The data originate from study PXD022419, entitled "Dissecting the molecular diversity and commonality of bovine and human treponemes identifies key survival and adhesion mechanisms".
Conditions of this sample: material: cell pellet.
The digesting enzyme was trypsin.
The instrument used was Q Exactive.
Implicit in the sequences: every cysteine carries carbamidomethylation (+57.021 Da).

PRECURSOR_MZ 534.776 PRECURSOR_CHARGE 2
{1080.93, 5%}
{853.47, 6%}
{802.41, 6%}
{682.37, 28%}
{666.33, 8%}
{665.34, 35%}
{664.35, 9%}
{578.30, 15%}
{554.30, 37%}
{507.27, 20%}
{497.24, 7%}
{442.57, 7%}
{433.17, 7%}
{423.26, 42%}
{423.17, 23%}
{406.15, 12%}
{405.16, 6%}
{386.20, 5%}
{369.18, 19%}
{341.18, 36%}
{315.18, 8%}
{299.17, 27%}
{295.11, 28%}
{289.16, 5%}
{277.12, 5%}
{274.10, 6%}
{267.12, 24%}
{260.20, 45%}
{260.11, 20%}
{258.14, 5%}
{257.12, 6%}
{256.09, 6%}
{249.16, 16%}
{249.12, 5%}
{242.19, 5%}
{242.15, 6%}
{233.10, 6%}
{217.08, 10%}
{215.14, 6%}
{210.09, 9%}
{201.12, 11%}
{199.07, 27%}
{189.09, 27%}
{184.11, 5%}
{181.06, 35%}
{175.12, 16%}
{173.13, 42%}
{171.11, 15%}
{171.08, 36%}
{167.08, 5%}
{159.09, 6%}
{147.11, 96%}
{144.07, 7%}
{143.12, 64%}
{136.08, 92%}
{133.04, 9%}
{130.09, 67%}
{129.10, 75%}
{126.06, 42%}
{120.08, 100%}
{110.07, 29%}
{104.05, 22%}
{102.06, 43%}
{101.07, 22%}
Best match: ESGLQMYLK
Match confidence: 0.99
Mods: none; Elemental formula: C47H77N11O15S; Calculated mass: 1067.5321 Da; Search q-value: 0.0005; Measured neutral mass: 1067.537 Da; Residues the ladder does not order: E1-S2
Fragment annotation: y1+ +K = 147.11, y2+ +L = 260.20, y3+ +Y = 423.26, y4+ +M = 554.30, y5+ +Q = 682.37, b2+ +ES = 217.08, b3+ +G = 274.10, y1-H2O+ = 129.10, y1-NH3+ = 130.09, y2-H2O+ = 242.19, y5-NH3+ = 665.34, b2-H2O+ = 199.07, b3-H2O+ = 256.09, b4-H2O+ = 369.18, b5-H2O+ = 497.24, a1+ = 102.06, a2+ = 189.09, int. GL-CO = 143.12, int. GL = 171.11, int. LQ = 242.15, int. SGL = 258.14, int. QM = 260.11, int. MY-CO = 267.12, int. MY = 295.11, int. GLQ = 299.17, int. SGLQ = 386.20, int. QMY = 423.17, imm(Q) = 101.07, imm(M) = 104.05, imm(Y) = 136.08